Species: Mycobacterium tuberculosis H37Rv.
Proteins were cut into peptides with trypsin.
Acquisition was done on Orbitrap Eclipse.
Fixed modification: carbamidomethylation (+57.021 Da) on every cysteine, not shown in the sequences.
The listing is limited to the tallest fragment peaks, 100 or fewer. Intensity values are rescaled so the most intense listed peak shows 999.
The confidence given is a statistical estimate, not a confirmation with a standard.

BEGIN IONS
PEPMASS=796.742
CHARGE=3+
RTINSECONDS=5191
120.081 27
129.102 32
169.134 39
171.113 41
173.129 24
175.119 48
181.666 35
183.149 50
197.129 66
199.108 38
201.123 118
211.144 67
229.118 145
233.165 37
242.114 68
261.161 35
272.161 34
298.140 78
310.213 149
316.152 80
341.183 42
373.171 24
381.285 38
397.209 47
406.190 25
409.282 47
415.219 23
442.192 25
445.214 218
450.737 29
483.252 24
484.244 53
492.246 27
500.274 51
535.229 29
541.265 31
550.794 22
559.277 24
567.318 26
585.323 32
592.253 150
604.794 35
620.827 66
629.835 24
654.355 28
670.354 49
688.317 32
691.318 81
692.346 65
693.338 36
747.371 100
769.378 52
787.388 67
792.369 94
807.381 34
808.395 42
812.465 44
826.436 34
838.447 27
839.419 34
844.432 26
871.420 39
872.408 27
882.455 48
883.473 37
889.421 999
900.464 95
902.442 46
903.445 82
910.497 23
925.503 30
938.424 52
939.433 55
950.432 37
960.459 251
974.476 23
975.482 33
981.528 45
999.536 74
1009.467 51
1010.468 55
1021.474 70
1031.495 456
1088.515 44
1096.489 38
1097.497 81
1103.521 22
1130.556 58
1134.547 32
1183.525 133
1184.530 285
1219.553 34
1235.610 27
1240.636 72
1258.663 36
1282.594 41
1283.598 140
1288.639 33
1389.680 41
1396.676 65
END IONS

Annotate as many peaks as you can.
171.113  int. VA
175.119  y1
199.108  int. PT
201.123  a2
229.118  b2
272.161  int. TVA
298.140  b3-H2O
316.152  b3
341.183  int. AAPT
373.171  int. VSEG
397.209  b4-H2O
406.190  y3
415.219  b4
445.214  y8^2
484.244  b5-H2O
535.229  y4
592.253  y5
688.317  b7
691.318  y6
769.378  b8-H2O
787.388  b8
792.369  y7
871.420  y8-H2O
882.455  b9-H2O
889.421  y8
900.464  b9
960.459  y9
981.528  b10-H2O
999.536  b10
1031.495  y10
1130.556  y11
1240.636  b13-H2O
1258.663  b13
1288.639  y13
1389.680  y14

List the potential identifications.
VESVSEGVLVTGTVAAPTVGECAR, 99%
Likely co-fragmented peptide: VPLVSSAMDTVTESR/2 at m/z 796.40, with b2 197.129, b3 310.213, b4 409.282, y4 492.246, y7 807.381, y8 938.424, y9 1009.467, y10 1096.489, y11 1183.525, y12 1282.594